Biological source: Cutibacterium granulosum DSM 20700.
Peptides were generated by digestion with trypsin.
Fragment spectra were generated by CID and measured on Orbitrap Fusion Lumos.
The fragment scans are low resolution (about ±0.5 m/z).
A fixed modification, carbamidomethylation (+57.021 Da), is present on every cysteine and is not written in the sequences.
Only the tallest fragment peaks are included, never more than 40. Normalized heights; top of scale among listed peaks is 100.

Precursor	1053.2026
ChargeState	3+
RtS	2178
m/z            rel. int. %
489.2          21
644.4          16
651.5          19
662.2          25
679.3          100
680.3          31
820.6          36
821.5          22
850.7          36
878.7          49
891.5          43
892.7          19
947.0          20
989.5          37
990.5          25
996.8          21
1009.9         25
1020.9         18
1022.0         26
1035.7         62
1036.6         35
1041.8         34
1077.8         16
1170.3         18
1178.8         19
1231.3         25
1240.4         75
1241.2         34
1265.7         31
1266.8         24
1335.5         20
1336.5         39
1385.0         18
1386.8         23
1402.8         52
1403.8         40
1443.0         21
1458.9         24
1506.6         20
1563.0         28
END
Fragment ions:
* 820.6 = y7
* 1077.8 = y10
* 1178.8 = y11
* 1265.7 = y12
* 1402.8 = y13
* 850.7 = y15++
* 1020.9 = y18++
* 1240.4 = y22++
* 996.8 = y26+++
* 679.3 = b6
* 891.5 = b8
* 1458.9 = b13
* 878.7 = b15++
* 947.0 = b16++
* 1335.5 = b24++
* 1506.6 = b27++
* 1231.3 = y22-H2O++
* 651.5 = a6
* 489.2 = y4 or y9++
* 680.3 = b6 M+1
* 821.5 = y7 M+1
* 892.7 = b8 M+1
* 1266.8 = y12 M+1
* 1403.8 = y13 M+1
Putative peptide: GIKENHPDVQINLHCHSTTGVTMVTLQK (secure)
Modified residues: only the fixed ones; Calculated mass: 3156.5808 Da; Bonds covered: 12 of 27; Neutral mass: 3156.586 Da; Residues the ladder does not order: G1-I2, K3-H6, P7-D8, V9-Q10, I11-L13, H14-C15, T19-V21, T22-V24, T25-Q27